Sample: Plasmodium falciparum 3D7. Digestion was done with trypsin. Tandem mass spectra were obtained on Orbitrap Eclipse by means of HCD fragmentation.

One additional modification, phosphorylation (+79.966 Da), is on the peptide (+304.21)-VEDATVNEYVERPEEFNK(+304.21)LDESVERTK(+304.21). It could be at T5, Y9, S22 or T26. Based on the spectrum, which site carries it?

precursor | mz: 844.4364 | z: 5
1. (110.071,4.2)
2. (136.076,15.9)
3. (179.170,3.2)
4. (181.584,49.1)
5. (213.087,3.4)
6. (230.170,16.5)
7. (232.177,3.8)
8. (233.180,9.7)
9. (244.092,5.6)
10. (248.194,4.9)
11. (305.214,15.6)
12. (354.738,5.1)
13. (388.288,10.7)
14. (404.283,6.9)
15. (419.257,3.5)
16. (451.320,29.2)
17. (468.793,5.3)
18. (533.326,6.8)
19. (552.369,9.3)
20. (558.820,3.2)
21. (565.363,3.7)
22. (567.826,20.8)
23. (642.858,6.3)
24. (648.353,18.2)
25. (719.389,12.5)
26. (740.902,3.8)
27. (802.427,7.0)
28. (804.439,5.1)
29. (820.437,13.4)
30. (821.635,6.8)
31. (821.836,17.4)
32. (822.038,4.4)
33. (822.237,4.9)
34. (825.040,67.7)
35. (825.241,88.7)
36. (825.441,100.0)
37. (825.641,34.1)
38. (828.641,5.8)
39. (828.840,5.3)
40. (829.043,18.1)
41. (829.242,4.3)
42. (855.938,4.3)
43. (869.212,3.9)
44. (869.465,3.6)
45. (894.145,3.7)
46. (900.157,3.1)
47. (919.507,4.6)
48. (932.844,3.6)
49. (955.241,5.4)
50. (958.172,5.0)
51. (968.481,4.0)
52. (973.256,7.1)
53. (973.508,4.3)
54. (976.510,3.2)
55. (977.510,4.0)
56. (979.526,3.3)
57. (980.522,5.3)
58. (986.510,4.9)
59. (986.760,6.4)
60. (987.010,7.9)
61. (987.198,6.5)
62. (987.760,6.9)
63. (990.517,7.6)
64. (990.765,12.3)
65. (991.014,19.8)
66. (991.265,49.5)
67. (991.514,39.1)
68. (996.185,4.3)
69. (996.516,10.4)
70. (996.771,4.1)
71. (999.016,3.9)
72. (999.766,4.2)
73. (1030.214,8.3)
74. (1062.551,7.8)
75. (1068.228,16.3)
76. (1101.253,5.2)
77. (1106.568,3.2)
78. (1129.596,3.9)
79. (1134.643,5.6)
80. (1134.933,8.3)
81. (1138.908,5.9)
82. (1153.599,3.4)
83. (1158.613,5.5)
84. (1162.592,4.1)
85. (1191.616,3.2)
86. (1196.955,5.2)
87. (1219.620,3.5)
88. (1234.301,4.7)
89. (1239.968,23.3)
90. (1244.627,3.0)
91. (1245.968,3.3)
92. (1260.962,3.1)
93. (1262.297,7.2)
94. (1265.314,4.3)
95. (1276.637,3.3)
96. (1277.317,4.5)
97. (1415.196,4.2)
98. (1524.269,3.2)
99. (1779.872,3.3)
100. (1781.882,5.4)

S22 carries the modification: (+304.21)-VEDATVNEYVERPEEFNK(+304.21)LDES(+79.97)VERTK(+304.21). The ions y3(2+) at 354.738, y5(2+) at 468.793 and y2 at 552.369 fit S22 and not T26. S22, not Y9, is consistent with b14(2+) at 968.481 and b20(3+) at 996.185. When tested against b5 at 820.437, b6 at 919.507 and b20(3+) at 996.185, the placement at S22 holds and the placement at T5 does not.

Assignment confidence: secure, 98%
Marked peaks:
451.320  y1
552.369  y2
354.738  y3(2+)
419.257  y4(2+)
468.793  y5(2+)
404.283  b1
533.326  b2
648.353  b3
719.389  b4
820.437  b5
919.507  b6
1162.592  b8
968.481  b14(2+)
996.185  b20(3+)
1134.643  y7-H3PO4
567.826  y7-H3PO4(2+)
802.427  b5-H2O
136.076  immonium Y
305.214  whole tag
996.516  b20(3+)+i